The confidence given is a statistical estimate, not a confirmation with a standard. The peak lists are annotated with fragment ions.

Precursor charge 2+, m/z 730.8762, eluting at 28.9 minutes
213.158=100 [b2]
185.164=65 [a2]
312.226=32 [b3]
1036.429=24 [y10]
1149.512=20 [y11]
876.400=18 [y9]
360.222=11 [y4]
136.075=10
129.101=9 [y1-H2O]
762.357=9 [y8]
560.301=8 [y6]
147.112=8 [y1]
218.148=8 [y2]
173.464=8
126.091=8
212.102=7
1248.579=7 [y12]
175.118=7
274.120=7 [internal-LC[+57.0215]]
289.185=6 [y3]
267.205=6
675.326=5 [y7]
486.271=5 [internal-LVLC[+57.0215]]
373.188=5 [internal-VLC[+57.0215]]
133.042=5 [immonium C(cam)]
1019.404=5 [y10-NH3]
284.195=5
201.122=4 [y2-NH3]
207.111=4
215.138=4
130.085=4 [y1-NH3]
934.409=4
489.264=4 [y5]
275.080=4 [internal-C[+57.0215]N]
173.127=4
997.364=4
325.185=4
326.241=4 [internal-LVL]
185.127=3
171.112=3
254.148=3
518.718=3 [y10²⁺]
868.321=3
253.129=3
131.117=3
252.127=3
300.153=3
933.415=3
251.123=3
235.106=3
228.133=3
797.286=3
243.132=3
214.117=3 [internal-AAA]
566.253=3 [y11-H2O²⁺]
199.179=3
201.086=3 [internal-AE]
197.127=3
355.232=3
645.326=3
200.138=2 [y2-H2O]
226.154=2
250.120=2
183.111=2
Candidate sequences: {"VLVLC[+57.0215]NSDAEAAAK": 0.99}
Modified residues: carbamidomethylation on C5; Calculated mass: 1459.7341 Da; Observed mass: 1459.738 Da

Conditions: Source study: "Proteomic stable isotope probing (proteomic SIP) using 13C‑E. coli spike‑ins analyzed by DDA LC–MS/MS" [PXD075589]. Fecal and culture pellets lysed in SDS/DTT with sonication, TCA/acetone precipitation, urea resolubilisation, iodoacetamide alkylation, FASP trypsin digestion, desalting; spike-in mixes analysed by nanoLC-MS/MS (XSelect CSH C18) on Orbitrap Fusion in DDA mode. Sample details: organism: mouse gut microbiome with Escherichia coli spike-in; material: feces peptides spiked with E. coli peptides; treatment: 13C-labeled E. coli peptide spike-in; dose: 50 atom% 13C. Proteins were digested with trypsin. Recorded with HCD fragmentation (instrument: Orbitrap Fusion).